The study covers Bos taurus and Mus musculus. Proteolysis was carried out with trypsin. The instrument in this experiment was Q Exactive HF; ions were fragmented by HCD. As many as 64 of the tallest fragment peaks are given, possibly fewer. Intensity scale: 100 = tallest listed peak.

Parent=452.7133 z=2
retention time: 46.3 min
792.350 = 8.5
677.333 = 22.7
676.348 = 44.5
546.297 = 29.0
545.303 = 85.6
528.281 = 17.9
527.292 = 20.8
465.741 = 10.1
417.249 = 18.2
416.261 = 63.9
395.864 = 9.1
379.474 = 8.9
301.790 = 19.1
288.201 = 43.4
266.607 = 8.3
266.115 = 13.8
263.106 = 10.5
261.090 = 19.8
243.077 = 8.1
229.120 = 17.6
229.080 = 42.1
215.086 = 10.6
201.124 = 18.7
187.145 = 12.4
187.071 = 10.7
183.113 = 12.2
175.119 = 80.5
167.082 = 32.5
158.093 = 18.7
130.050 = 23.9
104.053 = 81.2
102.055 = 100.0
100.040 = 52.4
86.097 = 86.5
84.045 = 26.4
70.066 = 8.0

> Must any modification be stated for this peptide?
Yes, the peptide bears acetylation on the N-terminus.

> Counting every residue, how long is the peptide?
7 residues.

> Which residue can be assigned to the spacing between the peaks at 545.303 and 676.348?
The residue matching the gap of 131.045 is methionine (M), residue mass 131.040.

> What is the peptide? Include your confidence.
[Acetyl]-GEMEQLR (near certain, 99%)

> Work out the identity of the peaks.
102.055 is immonium E | 86.097 is immonium L/I | 545.303 is y4 | 104.053 is immonium M | 175.119 is y1 | 416.261 is y3 | 100.040 is b1 | 676.348 is y5 | 288.201 is y2 | 229.080 is b2 | 84.045 is immonium E-H2O | 527.292 is y4-H2O | 261.090 is int. EM | 158.093 is y1-NH3 | 528.281 is y4-NH3